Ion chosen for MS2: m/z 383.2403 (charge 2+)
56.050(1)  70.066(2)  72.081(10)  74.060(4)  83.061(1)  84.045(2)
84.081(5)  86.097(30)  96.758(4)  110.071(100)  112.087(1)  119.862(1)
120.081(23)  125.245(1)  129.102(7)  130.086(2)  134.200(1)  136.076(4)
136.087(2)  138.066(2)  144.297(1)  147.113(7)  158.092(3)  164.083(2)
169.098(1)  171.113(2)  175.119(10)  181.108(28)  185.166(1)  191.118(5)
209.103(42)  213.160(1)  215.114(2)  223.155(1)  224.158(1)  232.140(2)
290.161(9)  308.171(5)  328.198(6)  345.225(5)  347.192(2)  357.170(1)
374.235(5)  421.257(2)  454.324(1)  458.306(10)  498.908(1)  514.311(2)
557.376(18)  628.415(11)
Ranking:
#1 HAVILGR	99%
Formula: C34H60N12O8
Calculated mass: 764.4657 Da
Mass error: +0.4 ppm
Share of listed intensity explained: 78%
Bonds covered: 6 of 6
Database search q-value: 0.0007
Precursor neutral mass: 764.466 Da
Peak identities:
  72.08 Imm-V
  86.10 Imm-L/I
  110.07 Imm-H
  112.09 Imm-R-17
  158.09 y1-17
  171.11 internal AV
  175.12 y1
  181.11 a2
  185.17 internal VI-28
  209.10 b2
  213.16 internal VI
  215.11 y2-17
  232.14 y2
  290.16 b3-18
  308.17 b3
  328.20 y3-17
  345.23 y3
  374.24 p-18^2+
  421.26 b4
  458.31 y4
  557.38 y5
  628.42 y6

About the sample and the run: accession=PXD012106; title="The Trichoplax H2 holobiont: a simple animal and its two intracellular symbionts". This one is from Trichoplax sp. H2. Conditions of this sample: material: whole animals. Proteins were cut into peptides with trypsin. Spectra from Q Exactive, fragmentation method HCD.